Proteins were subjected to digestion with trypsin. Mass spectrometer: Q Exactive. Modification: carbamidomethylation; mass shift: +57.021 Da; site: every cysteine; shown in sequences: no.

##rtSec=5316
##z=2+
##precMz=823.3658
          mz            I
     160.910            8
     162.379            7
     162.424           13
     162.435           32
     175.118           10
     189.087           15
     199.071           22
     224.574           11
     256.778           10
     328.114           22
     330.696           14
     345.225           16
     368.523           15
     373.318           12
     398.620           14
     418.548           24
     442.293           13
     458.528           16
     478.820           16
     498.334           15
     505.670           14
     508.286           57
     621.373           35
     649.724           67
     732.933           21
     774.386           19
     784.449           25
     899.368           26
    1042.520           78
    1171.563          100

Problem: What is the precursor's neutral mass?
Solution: Taking the proton mass 1.00728 off the m/z and then multiplying by 2 gives 1644.717 Da.

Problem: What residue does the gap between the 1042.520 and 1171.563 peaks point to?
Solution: The gap amounts to 129.043; the matching residue is glutamate (E) at residue mass 129.043.

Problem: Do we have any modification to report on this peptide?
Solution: None.

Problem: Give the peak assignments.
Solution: y1 +R 175.118, y3 +AV 345.225, y4 +Y 508.286, y5 +I 621.373, y8 +EEY 1042.520, y9 +E 1171.563, b2-H2O 199.071, b3-H2O 328.114, a2 189.087

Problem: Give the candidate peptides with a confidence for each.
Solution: DTEEEEEYIYAVR (confident, 99%)

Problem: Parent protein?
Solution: Pre-mRNA-splicing factor ISY1 homolog (isy1, A0A6P6KW59, Carassius auratus), residues 205 to 217.

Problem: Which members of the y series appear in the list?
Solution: y1, y3, y4, y5, y8 and y9.

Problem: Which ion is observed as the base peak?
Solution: At m/z 1171.563 the ion is y9, which denotes the last 9 residues (EEEYIYAVR), charge 1+.

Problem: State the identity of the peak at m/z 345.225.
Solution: m/z 345.225 = y3; the last 3 residues (AVR), charge 1+.